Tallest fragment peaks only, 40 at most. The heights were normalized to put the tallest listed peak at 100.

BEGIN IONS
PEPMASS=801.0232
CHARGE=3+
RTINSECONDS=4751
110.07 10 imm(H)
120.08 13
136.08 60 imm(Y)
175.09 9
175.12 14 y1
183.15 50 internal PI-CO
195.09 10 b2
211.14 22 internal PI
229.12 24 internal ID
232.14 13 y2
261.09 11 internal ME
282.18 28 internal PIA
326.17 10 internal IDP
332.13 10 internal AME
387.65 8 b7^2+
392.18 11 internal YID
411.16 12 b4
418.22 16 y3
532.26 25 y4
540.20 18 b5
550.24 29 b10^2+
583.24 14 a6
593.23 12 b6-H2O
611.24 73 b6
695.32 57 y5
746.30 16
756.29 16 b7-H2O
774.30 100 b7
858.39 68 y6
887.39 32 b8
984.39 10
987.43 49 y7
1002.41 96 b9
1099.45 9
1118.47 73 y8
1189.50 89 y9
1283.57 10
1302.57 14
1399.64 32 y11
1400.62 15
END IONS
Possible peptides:
* HGSEEAYIDPIAMEYYNWGR	0.99
PTMs: none | Calculated monoisotopic mass: 2400.0481 Da | Matched intensity: 92% | Cleavages seen: 17 of 19

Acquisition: Sample origin: Homo sapiens. The sample: clinical group: histologically normal; time: adult; material: B cells; extract: basic reversed-phase peptide fractionation; method: basic reversed-phase fractionation, LTQ Orbitrap Elite; fraction: 12. The protease used was trypsin. These are HCD spectra.